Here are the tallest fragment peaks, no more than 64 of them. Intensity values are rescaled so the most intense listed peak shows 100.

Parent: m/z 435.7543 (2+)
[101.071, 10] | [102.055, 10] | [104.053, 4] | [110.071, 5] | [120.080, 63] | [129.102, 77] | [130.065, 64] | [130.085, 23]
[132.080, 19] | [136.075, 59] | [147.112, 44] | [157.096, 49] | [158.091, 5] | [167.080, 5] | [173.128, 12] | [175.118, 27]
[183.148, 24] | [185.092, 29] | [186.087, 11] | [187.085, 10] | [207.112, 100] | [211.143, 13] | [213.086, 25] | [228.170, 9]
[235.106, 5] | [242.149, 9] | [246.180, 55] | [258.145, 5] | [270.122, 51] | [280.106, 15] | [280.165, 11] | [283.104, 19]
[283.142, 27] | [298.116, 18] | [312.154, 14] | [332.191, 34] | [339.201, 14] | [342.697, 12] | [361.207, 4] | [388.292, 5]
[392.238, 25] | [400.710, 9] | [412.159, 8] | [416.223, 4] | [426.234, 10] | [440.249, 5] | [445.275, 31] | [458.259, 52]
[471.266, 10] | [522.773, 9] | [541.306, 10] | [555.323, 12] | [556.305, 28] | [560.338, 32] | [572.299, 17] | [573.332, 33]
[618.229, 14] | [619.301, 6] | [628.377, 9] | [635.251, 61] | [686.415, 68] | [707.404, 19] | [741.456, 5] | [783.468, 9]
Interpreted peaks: [(147.112, "y1"), (332.191, "y3"), (445.275, "y4"), (573.332, "y5"), (686.415, "y6"), (783.468, "y7"), (392.238, "y7^2+"), (185.092, "b2"), (426.234, "b4"), (129.102, "y1-H2O"), (130.085, "y1-NH3"), (258.145, "y2-NH3"), (556.305, "y5-NH3"), (167.080, "b2-H2O"), (280.165, "b3-H2O"), (157.096, "a2"), (339.201, "internal PLQ"), (101.071, "immonium Q")]
ID: SPLQIGQK, 99%
Matched intensity: 34% | Bond coverage: 6 of 7 | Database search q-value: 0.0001 | Species: Vibrio cholerae | Precursor neutral mass: 869.494 Da

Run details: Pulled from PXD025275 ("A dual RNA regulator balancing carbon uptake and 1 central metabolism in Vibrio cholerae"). Material from Vibrio cholerae O1 biovar El Tor str. N16961 was analysed. The sample: material: cell lysate immunoprecipitate; genotype: wild type with SPA-tagged vcdP over-expression plasmid; treatment: anti-FLAG pull-down; medium: LB; time: mid-log phase. Peptides were generated by digestion with trypsin. How were the spectra acquired? On Q Exactive Plus, using HCD.